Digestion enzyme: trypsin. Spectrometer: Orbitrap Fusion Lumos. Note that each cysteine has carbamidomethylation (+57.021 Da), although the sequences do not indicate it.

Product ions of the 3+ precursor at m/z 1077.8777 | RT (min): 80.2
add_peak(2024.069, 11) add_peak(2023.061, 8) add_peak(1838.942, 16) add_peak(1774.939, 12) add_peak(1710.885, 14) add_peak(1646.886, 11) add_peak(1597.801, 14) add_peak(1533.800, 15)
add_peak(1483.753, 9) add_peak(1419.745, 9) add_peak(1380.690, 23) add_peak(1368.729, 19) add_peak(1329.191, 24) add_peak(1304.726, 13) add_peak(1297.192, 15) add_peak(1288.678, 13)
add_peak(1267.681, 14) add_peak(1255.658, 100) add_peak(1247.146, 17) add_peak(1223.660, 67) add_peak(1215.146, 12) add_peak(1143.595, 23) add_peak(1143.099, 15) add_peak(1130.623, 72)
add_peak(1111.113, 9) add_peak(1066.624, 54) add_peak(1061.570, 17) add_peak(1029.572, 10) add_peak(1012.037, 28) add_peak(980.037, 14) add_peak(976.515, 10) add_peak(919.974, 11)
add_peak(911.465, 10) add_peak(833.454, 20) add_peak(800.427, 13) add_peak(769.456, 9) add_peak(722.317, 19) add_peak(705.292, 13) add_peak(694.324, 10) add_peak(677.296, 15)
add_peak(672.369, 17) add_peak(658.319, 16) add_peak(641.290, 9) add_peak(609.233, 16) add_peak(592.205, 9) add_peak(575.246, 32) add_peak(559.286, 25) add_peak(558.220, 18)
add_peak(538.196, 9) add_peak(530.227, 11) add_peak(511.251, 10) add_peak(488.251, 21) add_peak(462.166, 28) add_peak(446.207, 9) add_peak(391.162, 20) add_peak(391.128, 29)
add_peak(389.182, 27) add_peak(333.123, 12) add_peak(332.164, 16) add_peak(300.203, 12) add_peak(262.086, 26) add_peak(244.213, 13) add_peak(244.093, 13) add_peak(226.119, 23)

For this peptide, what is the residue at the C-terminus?
That is arginine (R).

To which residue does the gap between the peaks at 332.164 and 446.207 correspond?
For a gap of 114.043, the match is asparagine (N), with residue mass 114.043.

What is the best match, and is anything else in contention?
{"IAM[Oxidation]NEFPQYVAIQLNDTHPTVGVLELM[Oxidation]R": "confident, 99%"}

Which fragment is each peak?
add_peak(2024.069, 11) [y18+i] add_peak(2023.061, 8) [y18] add_peak(1838.942, 16) [y16] add_peak(1774.939, 12) [y16-CH4SO] add_peak(1710.885, 14) [y15] add_peak(1646.886, 11) [y15-CH4SO] add_peak(1597.801, 14) [y14] add_peak(1533.800, 15) [y14-CH4SO]
add_peak(1483.753, 9) [y13] add_peak(1419.745, 9) [n/a] add_peak(1380.690, 23) [n/a] add_peak(1368.729, 19) [y12] add_peak(1329.191, 24) [y23^2] add_peak(1304.726, 13) [y12-CH4SO] add_peak(1297.192, 15) [y23-CH4SO^2] add_peak(1288.678, 13) [n/a]
add_peak(1267.681, 14) [y11] add_peak(1255.658, 100) [y22^2] add_peak(1247.146, 17) [y22-NH3^2] add_peak(1223.660, 67) [y22-CH4SO^2] add_peak(1215.146, 12) [n/a] add_peak(1143.595, 23) [y20^2+i] add_peak(1143.099, 15) [y20^2] add_peak(1130.623, 72) [y10]
add_peak(1111.113, 9) [n/a] add_peak(1066.624, 54) [y10-CH4SO] add_peak(1061.570, 17) [y19^2] add_peak(1029.572, 10) [y19-CH4SO^2] add_peak(1012.037, 28) [y18^2] add_peak(980.037, 14) [y18-CH4SO^2] add_peak(976.515, 10) [y17^2] add_peak(919.974, 11) [y16^2]
add_peak(911.465, 10) [y16-NH3^2] add_peak(833.454, 20) [y7] add_peak(800.427, 13) [n/a] add_peak(769.456, 9) [y7-CH4SO] add_peak(722.317, 19) [b6] add_peak(705.292, 13) [b6-NH3] add_peak(694.324, 10) [a6] add_peak(677.296, 15) [n/a]
add_peak(672.369, 17) [internal-PQYVAI] add_peak(658.319, 16) [b6-CH4SO] add_peak(641.290, 9) [n/a] add_peak(609.233, 16) [n/a] add_peak(592.205, 9) [n/a] add_peak(575.246, 32) [b5] add_peak(559.286, 25) [internal-PQYVA] add_peak(558.220, 18) [b5-NH3]
add_peak(538.196, 9) [internal-M[Oxidation]NEF] add_peak(530.227, 11) [n/a] add_peak(511.251, 10) [b5-CH4SO] add_peak(488.251, 21) [internal-PQYV] add_peak(462.166, 28) [internal-AM[Oxidation]NE] add_peak(446.207, 9) [b4] add_peak(391.162, 20) [internal-NEF] add_peak(391.128, 29) [internal-M[Oxidation]NE]
add_peak(389.182, 27) [internal-PQY] add_peak(333.123, 12) [internal-AM[Oxidation]N] add_peak(332.164, 16) [b3] add_peak(300.203, 12) [n/a] add_peak(262.086, 26) [internal-M[Oxidation]N] add_peak(244.213, 13) [n/a] add_peak(244.093, 13) [internal-NE] add_peak(226.119, 23) [internal-PQ]